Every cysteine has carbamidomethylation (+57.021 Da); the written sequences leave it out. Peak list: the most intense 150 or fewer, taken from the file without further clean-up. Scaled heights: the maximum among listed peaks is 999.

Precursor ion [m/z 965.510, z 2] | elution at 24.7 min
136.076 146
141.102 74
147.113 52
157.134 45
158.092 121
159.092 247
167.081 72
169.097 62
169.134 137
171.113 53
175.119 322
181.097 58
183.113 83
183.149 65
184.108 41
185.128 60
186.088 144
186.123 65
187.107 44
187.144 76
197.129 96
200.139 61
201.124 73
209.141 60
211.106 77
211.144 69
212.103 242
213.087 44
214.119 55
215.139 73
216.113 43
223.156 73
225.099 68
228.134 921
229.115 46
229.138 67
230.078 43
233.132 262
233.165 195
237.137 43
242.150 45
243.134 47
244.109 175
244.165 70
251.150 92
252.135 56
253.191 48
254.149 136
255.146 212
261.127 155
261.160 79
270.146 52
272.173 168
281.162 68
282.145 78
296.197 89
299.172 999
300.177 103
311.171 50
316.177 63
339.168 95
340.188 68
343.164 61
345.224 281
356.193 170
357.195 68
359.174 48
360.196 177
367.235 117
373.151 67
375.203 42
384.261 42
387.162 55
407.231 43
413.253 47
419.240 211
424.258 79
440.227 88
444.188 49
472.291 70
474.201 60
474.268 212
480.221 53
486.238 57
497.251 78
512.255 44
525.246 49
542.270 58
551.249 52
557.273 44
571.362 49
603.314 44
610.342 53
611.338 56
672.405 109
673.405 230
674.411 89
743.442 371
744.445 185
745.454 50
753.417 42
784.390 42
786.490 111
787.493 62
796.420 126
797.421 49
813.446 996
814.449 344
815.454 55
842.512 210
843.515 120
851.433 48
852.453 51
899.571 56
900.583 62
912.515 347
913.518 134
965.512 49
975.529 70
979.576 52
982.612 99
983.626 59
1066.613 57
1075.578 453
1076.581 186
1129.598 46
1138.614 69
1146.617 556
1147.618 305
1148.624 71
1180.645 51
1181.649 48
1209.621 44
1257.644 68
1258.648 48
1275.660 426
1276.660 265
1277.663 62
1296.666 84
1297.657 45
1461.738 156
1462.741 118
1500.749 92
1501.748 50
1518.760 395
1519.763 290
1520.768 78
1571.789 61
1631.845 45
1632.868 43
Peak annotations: imm. Y = 136.076, int(AL-CO) = 157.134, y1-NH3 = 158.092, imm. W = 159.092, int(VP-CO) = 169.134, int(LG) = 171.113, y1 = 175.119, int(PL-CO) = 183.149, int(AL) = 185.128, int(NA) = 186.088, int(VP) = 197.129, a2 = 200.139, b2-NH3 = 211.106, int(PL) = 211.144, int(LE-CO) = 215.139, int(GW-CO) = 216.113, b2 = 228.134, b2 M+1 = 229.138, int(ALG) = 242.150, int(LE) = 243.134, int(GW) = 244.109, b3-H2O = 281.162, b3-NH3 = 282.145, b3 = 299.172, b3 M+1 = 300.177, int(PLE) = 340.188, y3 = 345.224, int(NALG) = 356.193, int(LGW) = 357.195, int(GWE) = 373.151, int(GWEA) = 444.188, y4 = 474.268, int(LGWE) = 486.238, y5 = 603.314, y7-NH3 = 796.420, y7-NH3 M+1 = 797.421, y7 = 813.446, y7 M+1 = 814.449, y7 M+2 = 815.454, y8 = 912.515, y8 M+1 = 913.518, precursor 2+ = 965.512, y9 = 1075.578, y9 M+1 = 1076.581, y10-NH3 = 1129.598, y10 = 1146.617, y10 M+1 = 1147.618, y10 M+2 = 1148.624, y11-H2O = 1257.644, y11-H2O M+1 = 1258.648, y11 = 1275.660, y11 M+1 = 1276.660, y11 M+2 = 1277.663, y12 = 1461.738, y12 M+1 = 1462.741, y13-H2O = 1500.749, y13-H2O M+1 = 1501.748, y13 = 1518.760, y13 M+1 = 1519.763, y13 M+2 = 1520.768, y14 = 1631.845
First choice: INALGWEAYVPLEEGLR
Confidence in the match: confident, 99%
PTMs: none
Calculated mass: 1928.9996 Da
Explained intensity: 60%
Cleavages seen: 13 of 16
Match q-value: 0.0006
Precursor neutral mass: 1929.005 Da

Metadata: Protease: trypsin. The peptide ions were fragmented by HCD; the mass spectrometer was Q Exactive.